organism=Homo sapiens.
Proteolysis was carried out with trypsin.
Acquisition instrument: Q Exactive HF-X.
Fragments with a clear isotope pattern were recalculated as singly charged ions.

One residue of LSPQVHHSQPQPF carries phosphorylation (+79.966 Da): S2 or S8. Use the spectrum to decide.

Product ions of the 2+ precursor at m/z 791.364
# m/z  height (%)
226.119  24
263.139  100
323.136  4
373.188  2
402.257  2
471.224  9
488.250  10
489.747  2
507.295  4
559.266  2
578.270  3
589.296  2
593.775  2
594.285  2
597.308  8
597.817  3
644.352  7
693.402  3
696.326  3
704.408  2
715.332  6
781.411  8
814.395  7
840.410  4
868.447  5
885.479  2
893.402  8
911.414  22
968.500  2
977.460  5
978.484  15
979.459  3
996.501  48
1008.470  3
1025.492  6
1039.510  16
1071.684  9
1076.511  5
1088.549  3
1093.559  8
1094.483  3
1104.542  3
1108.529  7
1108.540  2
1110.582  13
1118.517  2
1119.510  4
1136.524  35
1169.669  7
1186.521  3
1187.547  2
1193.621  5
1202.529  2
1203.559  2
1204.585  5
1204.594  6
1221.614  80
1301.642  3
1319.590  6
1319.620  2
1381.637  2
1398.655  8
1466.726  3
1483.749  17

Modified at S2: LS(+79.97)PQVHHSQPQPF. Agreement with y7 at 840.410, y8 at 977.460 and y10 at 1204.585 is found for S2 but not for S8.

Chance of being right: 99%
Matched peaks: {"226.119": "internal PQ", "263.139": "y2", "373.188": "y3-H2O", "471.224": "y4-NH3", "488.250": "y4", "507.295": "b5-H3PO4", "594.285": "y10-NH3²⁺", "644.352": "b6-H3PO4", "781.411": "b7-H3PO4", "840.410": "y7", "868.447": "b8-H3PO4", "977.460": "y8", "996.501": "b9-H3PO4", "1093.559": "b10-H3PO4", "1094.483": "b9", "1187.547": "y10-NH3", "1204.585": "y10", "1221.614": "b11-H3PO4", "1301.642": "y11", "1319.590": "b11"}